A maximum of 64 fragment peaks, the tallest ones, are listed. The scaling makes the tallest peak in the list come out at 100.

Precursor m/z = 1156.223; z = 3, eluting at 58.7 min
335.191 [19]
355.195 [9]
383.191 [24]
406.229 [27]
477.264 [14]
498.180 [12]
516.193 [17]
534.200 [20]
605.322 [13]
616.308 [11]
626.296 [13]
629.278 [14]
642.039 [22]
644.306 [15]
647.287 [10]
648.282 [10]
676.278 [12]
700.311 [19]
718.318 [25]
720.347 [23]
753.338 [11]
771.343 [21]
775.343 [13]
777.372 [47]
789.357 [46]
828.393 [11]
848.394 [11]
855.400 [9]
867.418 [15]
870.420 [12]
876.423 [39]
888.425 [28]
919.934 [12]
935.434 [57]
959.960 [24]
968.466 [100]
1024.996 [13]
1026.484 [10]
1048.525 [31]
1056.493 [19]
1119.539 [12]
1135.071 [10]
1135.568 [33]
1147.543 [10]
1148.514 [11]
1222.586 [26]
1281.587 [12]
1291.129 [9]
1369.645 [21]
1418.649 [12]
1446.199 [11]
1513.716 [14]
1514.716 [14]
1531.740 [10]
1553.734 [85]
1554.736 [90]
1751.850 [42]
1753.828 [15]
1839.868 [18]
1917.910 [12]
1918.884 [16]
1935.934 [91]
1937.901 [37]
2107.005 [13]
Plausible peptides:
1. SSETEIAAVGEGVMGLPSPTPSFSSLSQDQAATSK [99%]
Elemental formula: C146H236N38O57S; Monoisotopic mass: 3465.6457 Da; Bond coverage: 21 of 34; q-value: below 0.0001; Protein's organism: Canis lupus; Measured neutral mass: 3465.647 Da
Peak annotations: y3 at 335.191 | int. GLPS at 355.195 | int. PSPT at 383.191 | y4 at 406.229 | y5 at 477.264 | b5-H2O at 516.193 | b5 at 534.200 | y6 at 605.322 | b6-H2O at 629.278 | b6 at 647.287 | b7-H2O at 700.311 | b7 at 718.318 | y7 at 720.347 | b8-H2O at 771.343 | y15²⁺ at 777.372 | b8 at 789.357 | y8 at 848.394 | y17-H2O²⁺ at 867.418 | b9-H2O at 870.420 | y17²⁺ at 876.423 | b9 at 888.425 | y18²⁺ at 919.934 | y9 at 935.434 | y19-NH3²⁺ at 959.960 | y19²⁺ at 968.466 | y20²⁺ at 1024.996 | y10 at 1048.525 | b11-H2O at 1056.493 | y11 at 1135.568 | y12 at 1222.586 | y26-NH3²⁺ at 1281.587 | y13 at 1369.645 | b15 at 1418.649 | b16-H2O at 1513.716 | b16-H2O iso1 at 1514.716 | b16 at 1531.740 | y15 at 1553.734 | y15 iso1 at 1554.736 | y17 at 1751.850 | y19-H2O at 1917.910 | y19-NH3 at 1918.884 | y19 at 1935.934

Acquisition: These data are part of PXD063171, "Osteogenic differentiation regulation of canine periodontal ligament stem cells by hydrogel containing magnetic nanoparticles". Organism(s): Canis lupus lupus. Recorded for this sample: material: periodontal ligament stem cells. The sample was digested using trypsin. Instrument used: Q Exactive.